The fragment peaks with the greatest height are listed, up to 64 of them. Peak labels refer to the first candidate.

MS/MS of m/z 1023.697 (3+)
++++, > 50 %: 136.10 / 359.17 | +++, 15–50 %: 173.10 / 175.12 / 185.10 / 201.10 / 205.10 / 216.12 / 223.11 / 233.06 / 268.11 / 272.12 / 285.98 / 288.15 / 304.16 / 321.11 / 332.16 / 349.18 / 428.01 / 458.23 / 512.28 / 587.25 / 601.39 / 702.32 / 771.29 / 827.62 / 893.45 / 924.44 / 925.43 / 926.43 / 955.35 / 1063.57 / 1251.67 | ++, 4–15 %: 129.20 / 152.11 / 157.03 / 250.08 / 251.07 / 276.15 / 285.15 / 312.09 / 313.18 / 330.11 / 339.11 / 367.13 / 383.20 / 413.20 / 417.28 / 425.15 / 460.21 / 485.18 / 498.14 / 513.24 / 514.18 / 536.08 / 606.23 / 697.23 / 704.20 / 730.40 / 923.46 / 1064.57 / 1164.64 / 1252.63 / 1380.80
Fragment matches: no assignments
Proposed sequence: no confident match
Precursor neutral mass: 3068.069 Da

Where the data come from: Sample organism: Mus musculus. Acquisition was done on Orbitrap Fusion Lumos. Fragment m/z values are accurate only to about 0.5.